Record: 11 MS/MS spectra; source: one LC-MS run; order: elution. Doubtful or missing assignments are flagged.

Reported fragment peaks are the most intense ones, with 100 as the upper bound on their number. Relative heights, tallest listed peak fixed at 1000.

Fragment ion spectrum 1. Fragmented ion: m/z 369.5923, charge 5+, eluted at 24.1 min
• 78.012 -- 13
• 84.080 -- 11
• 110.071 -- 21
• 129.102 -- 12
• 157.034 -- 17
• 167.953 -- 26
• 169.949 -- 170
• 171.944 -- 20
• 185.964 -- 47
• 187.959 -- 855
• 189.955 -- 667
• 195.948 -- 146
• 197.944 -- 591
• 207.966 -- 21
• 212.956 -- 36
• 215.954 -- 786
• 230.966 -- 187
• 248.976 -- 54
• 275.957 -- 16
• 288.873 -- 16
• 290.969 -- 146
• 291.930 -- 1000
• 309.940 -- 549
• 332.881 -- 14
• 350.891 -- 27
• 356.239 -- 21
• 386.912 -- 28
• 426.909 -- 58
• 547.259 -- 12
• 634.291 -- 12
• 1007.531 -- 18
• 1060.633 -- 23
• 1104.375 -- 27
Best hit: RYLQHHHFHQERR
Posterior probability: 60%
Not ruled out: other [40%]
Peak labels: 110.071 imm. H

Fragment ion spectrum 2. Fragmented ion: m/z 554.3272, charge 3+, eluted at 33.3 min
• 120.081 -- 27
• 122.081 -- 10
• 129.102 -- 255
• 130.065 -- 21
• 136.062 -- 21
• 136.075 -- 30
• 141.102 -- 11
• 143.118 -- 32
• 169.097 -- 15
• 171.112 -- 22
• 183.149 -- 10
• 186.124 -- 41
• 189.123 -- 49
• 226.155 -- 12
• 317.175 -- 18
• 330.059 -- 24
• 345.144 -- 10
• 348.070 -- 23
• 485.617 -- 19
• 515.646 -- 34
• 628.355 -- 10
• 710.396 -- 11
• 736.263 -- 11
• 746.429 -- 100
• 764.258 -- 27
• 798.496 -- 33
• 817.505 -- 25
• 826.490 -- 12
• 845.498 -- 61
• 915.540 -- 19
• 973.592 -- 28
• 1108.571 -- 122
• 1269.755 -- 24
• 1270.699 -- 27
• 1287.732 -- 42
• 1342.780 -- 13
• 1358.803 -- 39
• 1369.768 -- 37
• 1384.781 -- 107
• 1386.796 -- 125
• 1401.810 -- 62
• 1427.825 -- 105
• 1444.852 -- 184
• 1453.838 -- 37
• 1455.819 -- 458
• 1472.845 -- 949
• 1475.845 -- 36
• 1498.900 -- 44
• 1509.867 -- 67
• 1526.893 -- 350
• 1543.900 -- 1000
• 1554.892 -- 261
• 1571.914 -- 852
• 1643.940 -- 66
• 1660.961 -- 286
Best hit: GKKRFEVKKWNAVA
Posterior probability: 99%
Peak labels: 120.081 imm. F | 169.097 b2-NH3+ | 171.112 y2-H2O+ | 186.124 b2+ | 189.123 y2+ | 746.429 b6+ | 817.505 a7+ | 845.498 b7+ | 915.540 y8+ | 973.592 b8+ | 1269.755 b10-H2O+ | 1384.781 b11-NH3+ | 1401.810 b11+ | 1444.852 a12+ | 1455.819 b12-NH3+ | 1472.845 b12+ | 1475.845 y12+ | 1554.892 b13-NH3+ | 1571.914 b13+ | 1660.961 precursor+

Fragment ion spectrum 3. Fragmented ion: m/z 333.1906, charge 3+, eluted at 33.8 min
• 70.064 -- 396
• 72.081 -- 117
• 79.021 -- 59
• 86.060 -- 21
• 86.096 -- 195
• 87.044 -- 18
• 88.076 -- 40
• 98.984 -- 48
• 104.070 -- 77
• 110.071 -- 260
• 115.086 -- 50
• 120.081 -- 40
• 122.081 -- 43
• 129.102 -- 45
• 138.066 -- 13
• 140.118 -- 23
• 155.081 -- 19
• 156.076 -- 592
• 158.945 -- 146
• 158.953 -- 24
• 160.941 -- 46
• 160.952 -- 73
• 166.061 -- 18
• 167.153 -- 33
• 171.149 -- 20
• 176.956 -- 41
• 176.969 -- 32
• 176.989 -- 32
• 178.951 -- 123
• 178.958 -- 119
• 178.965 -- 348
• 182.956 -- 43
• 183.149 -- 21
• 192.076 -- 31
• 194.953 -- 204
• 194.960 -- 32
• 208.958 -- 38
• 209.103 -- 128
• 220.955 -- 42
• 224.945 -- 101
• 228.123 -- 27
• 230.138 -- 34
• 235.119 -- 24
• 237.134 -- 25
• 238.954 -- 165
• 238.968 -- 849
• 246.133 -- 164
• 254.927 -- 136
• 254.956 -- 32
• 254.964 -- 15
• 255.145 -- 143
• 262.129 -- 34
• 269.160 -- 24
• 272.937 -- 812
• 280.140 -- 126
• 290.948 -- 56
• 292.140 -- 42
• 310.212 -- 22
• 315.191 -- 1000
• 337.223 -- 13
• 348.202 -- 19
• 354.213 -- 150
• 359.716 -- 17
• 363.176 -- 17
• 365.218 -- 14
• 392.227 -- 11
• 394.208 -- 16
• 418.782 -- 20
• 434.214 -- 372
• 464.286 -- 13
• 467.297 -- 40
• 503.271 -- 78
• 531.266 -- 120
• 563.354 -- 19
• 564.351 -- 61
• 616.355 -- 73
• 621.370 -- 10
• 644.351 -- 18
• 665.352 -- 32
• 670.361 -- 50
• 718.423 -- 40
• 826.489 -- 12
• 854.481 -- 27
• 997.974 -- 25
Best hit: AAHPGPIVVH
Posterior probability: 98%
Peak labels: 70.064 imm. P | 72.081 imm. V | 86.096 imm. L/I | 110.071 imm. H | 115.086 a2+ | 138.066 y1-H2O+ | 156.076 y1+ | 237.134 y2-H2O+ | 255.145 y2+ | 262.129 b3-H2O+ | 280.140 b3+ | 292.140 int HPG | 310.212 int PIV | 354.213 y3+ | 359.716 y7++ | 363.176 int AHPG | 365.218 int PGPI | 434.214 b5+ | 464.286 int PGPIV | 467.297 y4+ | 503.271 a6+ | 531.266 b6+ | 563.354 int PGPIVV | 564.351 y5+ | 616.355 a7+ | 621.370 y6+ | 644.351 b7+ | 718.423 y7+

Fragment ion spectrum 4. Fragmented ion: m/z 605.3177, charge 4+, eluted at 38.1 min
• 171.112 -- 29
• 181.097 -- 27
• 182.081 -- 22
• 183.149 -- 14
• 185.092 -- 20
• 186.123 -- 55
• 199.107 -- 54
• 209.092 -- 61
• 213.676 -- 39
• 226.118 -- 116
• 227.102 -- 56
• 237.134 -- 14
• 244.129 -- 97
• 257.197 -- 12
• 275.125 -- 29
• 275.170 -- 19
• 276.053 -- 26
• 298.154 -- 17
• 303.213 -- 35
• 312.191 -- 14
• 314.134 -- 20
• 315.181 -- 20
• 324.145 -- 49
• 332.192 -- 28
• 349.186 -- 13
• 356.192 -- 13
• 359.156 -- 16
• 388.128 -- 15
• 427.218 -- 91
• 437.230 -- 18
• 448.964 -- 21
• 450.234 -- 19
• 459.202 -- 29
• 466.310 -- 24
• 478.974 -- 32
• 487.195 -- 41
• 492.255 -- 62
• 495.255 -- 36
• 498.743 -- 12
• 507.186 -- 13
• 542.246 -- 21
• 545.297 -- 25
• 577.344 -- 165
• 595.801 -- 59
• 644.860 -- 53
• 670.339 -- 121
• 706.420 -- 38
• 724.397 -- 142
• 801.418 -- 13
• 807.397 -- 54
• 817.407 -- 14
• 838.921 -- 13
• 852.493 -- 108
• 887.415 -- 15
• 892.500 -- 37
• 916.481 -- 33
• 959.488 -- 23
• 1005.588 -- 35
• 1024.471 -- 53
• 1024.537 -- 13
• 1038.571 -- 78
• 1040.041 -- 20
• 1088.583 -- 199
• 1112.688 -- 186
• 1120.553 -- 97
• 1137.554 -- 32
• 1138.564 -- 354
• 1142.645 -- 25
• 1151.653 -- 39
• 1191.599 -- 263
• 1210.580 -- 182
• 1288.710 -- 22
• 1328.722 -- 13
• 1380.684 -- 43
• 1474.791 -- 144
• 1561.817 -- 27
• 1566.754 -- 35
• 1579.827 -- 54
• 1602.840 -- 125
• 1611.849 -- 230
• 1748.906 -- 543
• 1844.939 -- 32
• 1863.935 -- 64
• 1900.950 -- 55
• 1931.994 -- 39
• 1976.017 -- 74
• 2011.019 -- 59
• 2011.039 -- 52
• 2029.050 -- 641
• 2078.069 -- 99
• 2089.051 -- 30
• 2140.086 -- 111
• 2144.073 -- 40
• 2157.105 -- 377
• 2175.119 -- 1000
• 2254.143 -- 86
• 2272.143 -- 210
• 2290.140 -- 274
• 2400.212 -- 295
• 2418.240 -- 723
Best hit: KDPTLDHHWHLWKKTYGKQ
Posterior probability: 99%
Peak labels: 171.112 int PT-CO | 181.097 int PT-H2O | 186.123 int GK | 199.107 int PT | 226.118 b2-H2O+ | 227.102 b2-NH3+ | 244.129 b2+ | 257.197 int KK | 275.125 int HH | 275.170 y2+ | 312.191 int PTL | 314.134 int DPT | 315.181 int WK | 324.145 int HW | 332.192 y3+ | 349.186 int YGK | 427.218 int DPTL | 437.230 int WHL | 450.234 int KTYG | 495.255 y4+ | 644.860 y10++ | 670.339 b6+ | 724.397 y6+ | 807.397 b7+ | 838.921 b13-H2O++ | 852.493 y7+ | 1038.571 y8+ | 1151.653 y9+ | 1288.710 y10+ | 1380.684 b11+ | 1474.791 y11+ | 1566.754 b12+ | 1611.849 y12+ | 1748.906 y13+ | 1863.935 y14+ | 2078.069 y16+ | 2144.073 b17+ | 2157.105 y17-H2O+ | 2175.119 y17+ | 2254.143 b18-H2O+ | 2290.140 y18+ | 2418.240 precursor+

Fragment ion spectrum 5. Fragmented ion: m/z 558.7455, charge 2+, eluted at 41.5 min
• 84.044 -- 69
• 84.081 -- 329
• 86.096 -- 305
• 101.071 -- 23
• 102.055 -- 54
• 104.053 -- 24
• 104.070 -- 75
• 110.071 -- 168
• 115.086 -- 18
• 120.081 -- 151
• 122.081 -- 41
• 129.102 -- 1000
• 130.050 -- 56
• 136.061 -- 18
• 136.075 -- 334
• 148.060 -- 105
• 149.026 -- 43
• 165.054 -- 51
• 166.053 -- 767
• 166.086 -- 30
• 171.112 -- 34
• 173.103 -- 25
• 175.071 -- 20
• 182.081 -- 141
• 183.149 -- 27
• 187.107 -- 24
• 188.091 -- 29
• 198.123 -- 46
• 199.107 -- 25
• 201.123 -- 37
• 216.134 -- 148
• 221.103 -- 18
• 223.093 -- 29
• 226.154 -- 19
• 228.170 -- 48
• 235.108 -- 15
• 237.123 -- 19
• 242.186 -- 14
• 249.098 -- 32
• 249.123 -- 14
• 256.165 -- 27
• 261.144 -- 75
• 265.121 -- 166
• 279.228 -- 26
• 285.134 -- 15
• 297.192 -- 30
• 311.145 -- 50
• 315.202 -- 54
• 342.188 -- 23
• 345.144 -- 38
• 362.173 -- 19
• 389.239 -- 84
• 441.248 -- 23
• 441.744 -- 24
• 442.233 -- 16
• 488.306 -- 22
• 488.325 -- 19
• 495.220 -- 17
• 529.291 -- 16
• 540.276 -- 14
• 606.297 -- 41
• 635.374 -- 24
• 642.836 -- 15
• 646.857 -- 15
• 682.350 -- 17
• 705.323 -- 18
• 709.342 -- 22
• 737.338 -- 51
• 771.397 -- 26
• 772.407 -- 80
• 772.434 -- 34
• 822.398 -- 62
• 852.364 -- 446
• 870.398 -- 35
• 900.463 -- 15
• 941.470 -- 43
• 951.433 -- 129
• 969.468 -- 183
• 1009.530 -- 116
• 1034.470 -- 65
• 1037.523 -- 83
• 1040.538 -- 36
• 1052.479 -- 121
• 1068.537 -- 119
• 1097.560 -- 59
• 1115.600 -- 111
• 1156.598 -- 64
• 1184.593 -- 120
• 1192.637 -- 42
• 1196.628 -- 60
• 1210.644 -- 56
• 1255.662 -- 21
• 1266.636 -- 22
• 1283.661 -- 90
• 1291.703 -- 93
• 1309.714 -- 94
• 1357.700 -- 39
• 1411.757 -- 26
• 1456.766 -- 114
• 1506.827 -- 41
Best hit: NARTYMDVM[+15.9949]
Posterior probability: 99%
Peak labels: 102.055 y1-CH4SO+ | 104.053 imm. M | 136.075 imm. Y | 166.053 y1+ | 201.123 y2-CH4SO+ | 265.121 y2+ | 342.188 b3+ | 606.297 b5+ | 709.342 a6+ | 737.338 b6+ | 852.364 b7+ | 951.433 b8+

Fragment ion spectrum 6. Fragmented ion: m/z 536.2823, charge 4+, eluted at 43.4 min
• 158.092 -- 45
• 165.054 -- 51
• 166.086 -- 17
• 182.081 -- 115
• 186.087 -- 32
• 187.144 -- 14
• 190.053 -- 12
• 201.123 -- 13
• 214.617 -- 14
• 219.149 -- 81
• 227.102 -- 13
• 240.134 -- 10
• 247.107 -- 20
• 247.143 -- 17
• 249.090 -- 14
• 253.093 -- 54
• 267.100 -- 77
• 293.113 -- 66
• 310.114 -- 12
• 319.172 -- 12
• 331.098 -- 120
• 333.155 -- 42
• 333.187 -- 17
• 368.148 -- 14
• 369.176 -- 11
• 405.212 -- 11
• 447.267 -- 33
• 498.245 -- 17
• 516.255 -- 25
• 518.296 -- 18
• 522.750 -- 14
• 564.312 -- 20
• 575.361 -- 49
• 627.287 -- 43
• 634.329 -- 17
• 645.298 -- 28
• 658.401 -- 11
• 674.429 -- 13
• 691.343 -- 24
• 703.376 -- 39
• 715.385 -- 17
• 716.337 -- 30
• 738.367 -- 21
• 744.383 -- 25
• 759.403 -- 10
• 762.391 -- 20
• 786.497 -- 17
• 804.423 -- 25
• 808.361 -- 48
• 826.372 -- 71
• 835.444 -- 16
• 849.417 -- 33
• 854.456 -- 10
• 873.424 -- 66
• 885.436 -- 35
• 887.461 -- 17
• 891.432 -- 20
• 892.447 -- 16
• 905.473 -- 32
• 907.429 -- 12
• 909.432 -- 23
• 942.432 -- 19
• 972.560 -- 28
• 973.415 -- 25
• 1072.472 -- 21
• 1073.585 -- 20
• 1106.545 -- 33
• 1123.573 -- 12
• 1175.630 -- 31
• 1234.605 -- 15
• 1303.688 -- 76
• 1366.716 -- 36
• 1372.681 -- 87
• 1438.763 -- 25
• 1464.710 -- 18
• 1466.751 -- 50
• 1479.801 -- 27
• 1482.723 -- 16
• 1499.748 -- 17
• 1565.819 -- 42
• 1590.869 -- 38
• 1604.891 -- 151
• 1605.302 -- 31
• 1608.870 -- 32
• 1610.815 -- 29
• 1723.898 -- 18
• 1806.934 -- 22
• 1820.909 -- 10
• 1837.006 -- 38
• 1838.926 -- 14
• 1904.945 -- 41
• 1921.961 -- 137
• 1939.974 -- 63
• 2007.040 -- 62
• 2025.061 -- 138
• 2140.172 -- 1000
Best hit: DHGVKFREHQFTKIDTIA
Posterior probability: 90%
Peak labels: 253.093 b2+ | 310.114 b3+ | 691.343 b11++ | 1106.545 b9+ | 1234.605 b10+ | 1464.710 b12-H2O+ | 1482.723 b12+ | 1610.815 b13+ | 1723.898 b14+ | 1820.909 b15-H2O+ | 1838.926 b15+ | 1921.961 b16-H2O+ | 1939.974 b16+
Likely also present: NAFKEITTM[+15.9949] (2+), giving 186.087 b2+ | 267.100 y2+ | 333.155 b3+ | 368.148 y3+ | 703.376 b6+ | 738.367 y6+ | 804.423 b7+ | 885.436 y7+ | 905.473 b8+

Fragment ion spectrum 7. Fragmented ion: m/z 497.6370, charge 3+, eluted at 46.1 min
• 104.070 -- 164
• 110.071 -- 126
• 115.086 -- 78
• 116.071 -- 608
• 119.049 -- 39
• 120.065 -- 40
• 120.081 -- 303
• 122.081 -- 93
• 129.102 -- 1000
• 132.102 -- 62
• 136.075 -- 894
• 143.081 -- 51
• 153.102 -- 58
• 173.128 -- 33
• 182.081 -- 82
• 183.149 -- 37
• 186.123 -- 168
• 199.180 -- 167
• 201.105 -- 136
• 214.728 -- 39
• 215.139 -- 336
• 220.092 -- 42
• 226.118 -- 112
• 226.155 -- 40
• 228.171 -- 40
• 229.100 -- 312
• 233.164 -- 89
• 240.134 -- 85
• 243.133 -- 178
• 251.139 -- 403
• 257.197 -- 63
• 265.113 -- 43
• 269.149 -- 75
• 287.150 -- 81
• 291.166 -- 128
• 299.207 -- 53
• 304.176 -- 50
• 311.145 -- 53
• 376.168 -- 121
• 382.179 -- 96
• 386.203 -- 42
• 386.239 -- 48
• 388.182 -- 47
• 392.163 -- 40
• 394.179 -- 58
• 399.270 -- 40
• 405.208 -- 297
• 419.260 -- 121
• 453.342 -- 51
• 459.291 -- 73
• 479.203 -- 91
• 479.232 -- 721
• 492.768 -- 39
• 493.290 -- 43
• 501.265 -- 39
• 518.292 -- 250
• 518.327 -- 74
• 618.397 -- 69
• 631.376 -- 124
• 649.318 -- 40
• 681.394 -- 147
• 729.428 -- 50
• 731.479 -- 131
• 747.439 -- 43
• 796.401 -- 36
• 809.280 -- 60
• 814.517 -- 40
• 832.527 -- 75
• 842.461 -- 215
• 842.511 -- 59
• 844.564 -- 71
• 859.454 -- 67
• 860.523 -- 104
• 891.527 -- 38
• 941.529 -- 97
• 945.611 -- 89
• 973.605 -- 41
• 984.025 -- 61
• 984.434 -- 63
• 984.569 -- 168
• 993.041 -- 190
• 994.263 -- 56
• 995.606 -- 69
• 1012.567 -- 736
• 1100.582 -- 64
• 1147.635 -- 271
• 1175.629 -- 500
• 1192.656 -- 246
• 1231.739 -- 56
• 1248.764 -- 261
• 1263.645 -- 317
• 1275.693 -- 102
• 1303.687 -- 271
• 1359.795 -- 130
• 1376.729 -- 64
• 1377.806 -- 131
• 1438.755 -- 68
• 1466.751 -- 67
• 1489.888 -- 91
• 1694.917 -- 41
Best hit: IETKKFLLIGKSN
Posterior probability: 99%
Peak labels: 120.081 imm. F | 215.139 a2+ | 220.092 y2+ | 243.133 b2+ | 251.139 y5-NH3++ | 299.207 int IGK | 386.239 int IGKS | 388.182 y4-NH3+ | 405.208 y4+ | 501.265 y5-NH3+ | 518.292 y5+ | 631.376 y6+ | 729.428 b6-H2O+ | 747.439 b6+ | 832.527 a7+ | 842.511 b7-H2O+ | 860.523 b7+ | 891.527 y8+ | 945.611 a8+ | 973.605 b8+ | 1231.739 y11-NH3+ | 1248.764 y11+ | 1359.795 y12-H2O+ | 1377.806 y12+

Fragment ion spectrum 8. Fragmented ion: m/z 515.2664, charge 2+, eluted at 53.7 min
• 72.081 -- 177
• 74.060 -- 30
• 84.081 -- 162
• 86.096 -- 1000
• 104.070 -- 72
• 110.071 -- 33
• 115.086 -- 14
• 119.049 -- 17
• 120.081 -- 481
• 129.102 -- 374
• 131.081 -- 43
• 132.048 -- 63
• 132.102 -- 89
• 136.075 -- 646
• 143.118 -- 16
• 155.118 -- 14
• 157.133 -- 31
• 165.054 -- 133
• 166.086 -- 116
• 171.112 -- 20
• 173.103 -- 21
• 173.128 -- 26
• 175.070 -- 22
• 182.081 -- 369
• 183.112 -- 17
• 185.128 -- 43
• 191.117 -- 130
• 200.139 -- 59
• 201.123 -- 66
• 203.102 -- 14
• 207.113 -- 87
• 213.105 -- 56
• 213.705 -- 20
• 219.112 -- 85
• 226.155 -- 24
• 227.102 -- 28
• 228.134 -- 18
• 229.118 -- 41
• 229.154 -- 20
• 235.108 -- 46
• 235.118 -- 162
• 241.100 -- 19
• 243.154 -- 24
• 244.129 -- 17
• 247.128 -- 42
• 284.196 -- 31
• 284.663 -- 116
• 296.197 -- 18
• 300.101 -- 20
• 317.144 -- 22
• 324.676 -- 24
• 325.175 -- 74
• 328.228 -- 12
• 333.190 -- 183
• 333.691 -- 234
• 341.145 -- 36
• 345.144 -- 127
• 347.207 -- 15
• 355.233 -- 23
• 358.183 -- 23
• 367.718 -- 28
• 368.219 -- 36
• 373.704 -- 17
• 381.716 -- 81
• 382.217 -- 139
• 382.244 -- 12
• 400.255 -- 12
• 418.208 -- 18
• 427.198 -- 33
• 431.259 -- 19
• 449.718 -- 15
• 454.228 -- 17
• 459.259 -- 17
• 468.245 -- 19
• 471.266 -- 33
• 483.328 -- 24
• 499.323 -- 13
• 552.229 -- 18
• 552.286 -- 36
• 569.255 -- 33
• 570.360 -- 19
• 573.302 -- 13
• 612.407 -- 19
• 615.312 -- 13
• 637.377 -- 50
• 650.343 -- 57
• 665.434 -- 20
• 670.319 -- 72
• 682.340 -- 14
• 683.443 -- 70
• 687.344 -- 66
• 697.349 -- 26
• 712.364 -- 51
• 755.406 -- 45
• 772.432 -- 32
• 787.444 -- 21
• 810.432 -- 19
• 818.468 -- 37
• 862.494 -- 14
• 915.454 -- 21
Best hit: KALVSFSDY
Posterior probability: 75%
Not ruled out: other [25%]
Peak labels: 72.081 imm. V | 84.081 imm. K-NH3 | 86.096 imm. L/I | 120.081 imm. F | 136.075 imm. Y | 182.081 y1+ | 183.112 b2-NH3+ | 200.139 b2+ | 284.196 int ALV | 296.197 b3-NH3+ | 499.323 b5+

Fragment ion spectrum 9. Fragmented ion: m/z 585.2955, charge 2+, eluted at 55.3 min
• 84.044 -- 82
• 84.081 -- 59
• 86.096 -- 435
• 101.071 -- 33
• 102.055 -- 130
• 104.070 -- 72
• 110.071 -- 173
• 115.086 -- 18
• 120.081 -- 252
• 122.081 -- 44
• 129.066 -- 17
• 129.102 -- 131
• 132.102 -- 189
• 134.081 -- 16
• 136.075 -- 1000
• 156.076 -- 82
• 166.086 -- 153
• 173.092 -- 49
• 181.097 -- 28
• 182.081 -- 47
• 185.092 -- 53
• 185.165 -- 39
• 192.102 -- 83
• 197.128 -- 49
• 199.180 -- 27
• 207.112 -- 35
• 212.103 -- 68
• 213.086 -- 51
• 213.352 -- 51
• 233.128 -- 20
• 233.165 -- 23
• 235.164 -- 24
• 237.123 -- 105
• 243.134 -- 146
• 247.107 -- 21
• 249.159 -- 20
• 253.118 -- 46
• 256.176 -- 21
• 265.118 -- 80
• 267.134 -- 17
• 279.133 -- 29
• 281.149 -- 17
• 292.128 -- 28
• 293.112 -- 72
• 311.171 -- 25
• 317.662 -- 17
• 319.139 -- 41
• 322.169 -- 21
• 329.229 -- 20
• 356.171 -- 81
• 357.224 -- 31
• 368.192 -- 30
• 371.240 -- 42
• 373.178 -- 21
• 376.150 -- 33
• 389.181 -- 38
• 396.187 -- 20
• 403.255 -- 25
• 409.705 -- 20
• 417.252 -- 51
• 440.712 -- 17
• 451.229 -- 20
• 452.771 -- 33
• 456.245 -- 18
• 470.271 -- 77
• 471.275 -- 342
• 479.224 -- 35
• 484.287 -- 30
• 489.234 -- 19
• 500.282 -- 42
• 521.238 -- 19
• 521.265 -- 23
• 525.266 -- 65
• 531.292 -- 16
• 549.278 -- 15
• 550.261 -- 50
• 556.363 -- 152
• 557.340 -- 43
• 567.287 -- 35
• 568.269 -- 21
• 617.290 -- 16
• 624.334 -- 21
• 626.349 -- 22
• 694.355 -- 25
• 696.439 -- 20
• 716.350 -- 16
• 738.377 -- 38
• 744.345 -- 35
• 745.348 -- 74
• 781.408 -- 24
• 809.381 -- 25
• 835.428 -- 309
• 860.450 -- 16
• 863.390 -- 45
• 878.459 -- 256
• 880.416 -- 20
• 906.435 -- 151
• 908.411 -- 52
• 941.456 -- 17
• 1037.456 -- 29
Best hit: GAYPTEKGLSF
Posterior probability: 98%
Peak labels: 84.044 imm. E-H2O | 84.081 imm. K-NH3 | 86.096 imm. L/I | 101.071 a2+ | 102.055 imm. E | 120.081 imm. F | 129.066 b2+ | 136.075 imm. Y | 166.086 y1+ | 253.118 y2+ | 292.128 b3+ | 389.181 b4+ | 456.245 int PTEK | 521.265 y9++ | 626.349 int PTEKGL | 781.408 y7+ | 860.450 y8-H2O+ | 878.459 y8+

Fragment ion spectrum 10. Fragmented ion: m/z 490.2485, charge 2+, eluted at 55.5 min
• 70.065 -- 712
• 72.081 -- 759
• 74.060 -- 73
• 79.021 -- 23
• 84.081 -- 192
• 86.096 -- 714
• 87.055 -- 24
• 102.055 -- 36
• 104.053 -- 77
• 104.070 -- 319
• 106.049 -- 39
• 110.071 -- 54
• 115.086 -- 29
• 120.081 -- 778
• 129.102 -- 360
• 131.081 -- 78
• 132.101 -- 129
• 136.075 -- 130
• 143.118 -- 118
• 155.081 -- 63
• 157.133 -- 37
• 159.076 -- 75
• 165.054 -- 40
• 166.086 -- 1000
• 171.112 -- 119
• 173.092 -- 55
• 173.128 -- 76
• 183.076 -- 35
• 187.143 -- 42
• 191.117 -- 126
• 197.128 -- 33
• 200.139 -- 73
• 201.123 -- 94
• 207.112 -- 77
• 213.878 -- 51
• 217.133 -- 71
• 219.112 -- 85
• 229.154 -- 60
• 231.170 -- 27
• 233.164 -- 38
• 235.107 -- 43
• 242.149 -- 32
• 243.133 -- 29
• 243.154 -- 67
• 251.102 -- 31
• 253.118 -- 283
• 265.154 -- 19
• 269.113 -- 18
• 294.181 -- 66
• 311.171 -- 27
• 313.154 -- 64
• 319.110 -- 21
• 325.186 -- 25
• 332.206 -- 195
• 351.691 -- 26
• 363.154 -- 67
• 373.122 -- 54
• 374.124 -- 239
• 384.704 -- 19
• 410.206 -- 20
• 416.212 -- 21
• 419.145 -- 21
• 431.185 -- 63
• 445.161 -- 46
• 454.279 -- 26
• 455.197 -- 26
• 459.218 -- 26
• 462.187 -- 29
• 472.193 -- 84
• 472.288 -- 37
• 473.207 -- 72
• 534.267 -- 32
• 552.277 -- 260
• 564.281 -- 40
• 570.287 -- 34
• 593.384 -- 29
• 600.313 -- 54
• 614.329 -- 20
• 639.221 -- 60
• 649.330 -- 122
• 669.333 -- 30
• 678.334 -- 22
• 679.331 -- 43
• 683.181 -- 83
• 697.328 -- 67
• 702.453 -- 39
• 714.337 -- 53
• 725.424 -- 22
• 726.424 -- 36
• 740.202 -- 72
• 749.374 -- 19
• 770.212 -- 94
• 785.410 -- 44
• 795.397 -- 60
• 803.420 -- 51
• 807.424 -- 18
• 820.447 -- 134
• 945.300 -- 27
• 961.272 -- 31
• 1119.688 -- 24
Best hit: EAKSPGPFF
Posterior probability: 98%
Peak labels: 70.065 imm. P | 84.081 imm. K-NH3 | 102.055 a1+ | 120.081 imm. F | 166.086 y1+ | 173.092 a2+ | 183.076 b2-H2O+ | 311.171 b3-H2O+ | 313.154 y2+ | 410.206 y3+ | 416.212 b4+ | 552.277 b6-H2O+ | 564.281 y5+ | 570.287 b6+ | 649.330 b7-H2O+

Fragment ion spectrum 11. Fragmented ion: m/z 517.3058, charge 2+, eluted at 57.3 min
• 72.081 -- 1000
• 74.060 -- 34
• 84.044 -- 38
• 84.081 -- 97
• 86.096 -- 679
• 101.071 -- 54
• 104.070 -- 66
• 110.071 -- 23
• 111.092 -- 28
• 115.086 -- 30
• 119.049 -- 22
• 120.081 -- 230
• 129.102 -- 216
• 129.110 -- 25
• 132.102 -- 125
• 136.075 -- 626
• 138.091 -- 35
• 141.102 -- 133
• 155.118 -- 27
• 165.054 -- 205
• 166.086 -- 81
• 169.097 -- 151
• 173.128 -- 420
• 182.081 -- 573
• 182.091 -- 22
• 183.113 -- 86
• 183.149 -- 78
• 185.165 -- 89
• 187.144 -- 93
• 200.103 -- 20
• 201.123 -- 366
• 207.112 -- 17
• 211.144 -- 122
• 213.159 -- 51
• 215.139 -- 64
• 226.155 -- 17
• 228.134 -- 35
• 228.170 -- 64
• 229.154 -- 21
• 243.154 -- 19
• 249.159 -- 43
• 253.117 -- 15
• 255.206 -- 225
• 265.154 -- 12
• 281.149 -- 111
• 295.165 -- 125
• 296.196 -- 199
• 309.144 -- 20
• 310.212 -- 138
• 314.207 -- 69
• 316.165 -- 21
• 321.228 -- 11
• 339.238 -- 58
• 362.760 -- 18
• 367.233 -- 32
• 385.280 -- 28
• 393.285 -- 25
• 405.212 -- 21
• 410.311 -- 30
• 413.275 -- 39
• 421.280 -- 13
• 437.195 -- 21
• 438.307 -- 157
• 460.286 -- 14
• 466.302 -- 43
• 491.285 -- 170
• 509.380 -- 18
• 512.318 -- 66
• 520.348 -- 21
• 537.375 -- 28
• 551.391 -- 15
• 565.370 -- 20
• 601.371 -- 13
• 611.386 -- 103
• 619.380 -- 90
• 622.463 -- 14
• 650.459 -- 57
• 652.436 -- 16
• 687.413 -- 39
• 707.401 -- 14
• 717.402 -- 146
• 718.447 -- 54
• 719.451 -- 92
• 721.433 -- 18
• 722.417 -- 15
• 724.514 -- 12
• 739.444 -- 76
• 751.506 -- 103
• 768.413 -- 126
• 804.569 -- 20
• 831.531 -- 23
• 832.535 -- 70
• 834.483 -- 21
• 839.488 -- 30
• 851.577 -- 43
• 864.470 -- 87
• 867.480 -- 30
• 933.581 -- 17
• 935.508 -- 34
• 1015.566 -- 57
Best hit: KAQALVQYL
Posterior probability: 99%
Peak labels: 72.081 imm. V | 84.044 imm. Q-NH3 | 84.081 imm. K-NH3 | 86.096 imm. L/I | 101.071 imm. Q | 132.102 y1+ | 136.075 imm. Y | 183.113 b2-NH3+ | 295.165 y2+ | 405.212 y3-H2O+ | 512.318 b5+ | 611.386 b6+ | 721.433 b7-H2O+ | 722.417 b7-NH3+ | 739.444 b7+
Likely also present: VTIVKPIVY (2+), giving 182.081 y1+ | 201.123 b2+ | 281.149 y2+ | 314.207 b3+ | 413.275 b4+ | 491.285 y4+ | 619.380 y5+ | 718.447 y6+ | 751.506 b7+ | 831.531 y7+

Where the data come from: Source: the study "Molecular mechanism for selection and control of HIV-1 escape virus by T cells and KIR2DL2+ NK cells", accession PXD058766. The study's record names Homo sapiens and Human immunodeficiency virus 1. The study examines how HLA-C*12:02-restricted CD8+ T cells select an HIV-1 Pol escape mutant (PolV472A) and how KIR2DL2+ NK cells recognise cells infected with it. HLA class I immunopeptidomes were profiled from CD4.221-C*12:02 cells infected with wild-type NL4-3 or the PolV472A mutant virus, each sample split into odd and even HPLC fraction pools. Recorded for this sample: strain: CD4.221-C*12:02; material: B lymphoblastoid cells; treatment: HIV-1 NL4-3 infection; genotype: virus wild type; time: 3 days post infection; extract: HLA class I peptides (W6/32 immunoprecipitation); fraction: odd fraction pool. There was no protease digestion in this experiment. Analysis was carried out on Q Exactive HF.